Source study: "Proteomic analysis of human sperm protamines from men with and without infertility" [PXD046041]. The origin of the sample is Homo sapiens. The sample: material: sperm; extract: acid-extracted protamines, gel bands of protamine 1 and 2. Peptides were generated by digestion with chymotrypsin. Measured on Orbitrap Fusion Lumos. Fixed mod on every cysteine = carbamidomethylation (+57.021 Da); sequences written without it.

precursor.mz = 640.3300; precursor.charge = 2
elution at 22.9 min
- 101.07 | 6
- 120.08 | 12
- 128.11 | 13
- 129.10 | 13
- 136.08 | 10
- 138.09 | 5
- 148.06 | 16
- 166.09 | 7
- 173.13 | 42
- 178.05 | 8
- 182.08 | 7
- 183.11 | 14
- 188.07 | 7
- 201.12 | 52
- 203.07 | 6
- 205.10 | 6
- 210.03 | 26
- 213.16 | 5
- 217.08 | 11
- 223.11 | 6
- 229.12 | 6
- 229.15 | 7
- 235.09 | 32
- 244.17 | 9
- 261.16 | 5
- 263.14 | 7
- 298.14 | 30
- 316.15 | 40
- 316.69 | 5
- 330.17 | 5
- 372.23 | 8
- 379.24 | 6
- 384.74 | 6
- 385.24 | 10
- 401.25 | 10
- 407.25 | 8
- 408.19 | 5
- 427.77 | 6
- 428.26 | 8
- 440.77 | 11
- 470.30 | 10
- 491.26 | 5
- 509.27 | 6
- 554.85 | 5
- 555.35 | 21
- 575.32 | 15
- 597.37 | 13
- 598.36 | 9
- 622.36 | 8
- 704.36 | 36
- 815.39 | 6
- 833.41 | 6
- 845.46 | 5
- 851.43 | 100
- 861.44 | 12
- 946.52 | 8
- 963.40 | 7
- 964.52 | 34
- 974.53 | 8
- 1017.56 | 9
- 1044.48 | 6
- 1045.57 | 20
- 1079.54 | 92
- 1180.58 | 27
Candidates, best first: {"VTDIFERIASE": "99%"}
Mods: none
Elemental formula: C56H90N14O20
Bonds covered: 10 of 10
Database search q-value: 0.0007
Termini: one end was not made by the enzyme
What each peak is: immonium F at 120.08 | y1 at 148.06 | a2 at 173.13 | b2-18 at 183.11 | b2 at 201.12 | y2-18 at 217.08 | internal-DI at 229.12 | y2 at 235.09 | internal-IF at 261.16 | b3-18 at 298.14 | b3 at 316.15 | internal-TDI at 330.17 | y5 at 575.32 | y6 at 704.36 | y7-18 at 833.41 | y7 at 851.43 | b7 at 861.44 | y8-18 at 946.52 | y8 at 964.52 | b8 at 974.53 | b9 at 1045.57 | y9 at 1079.54 | y10 at 1180.58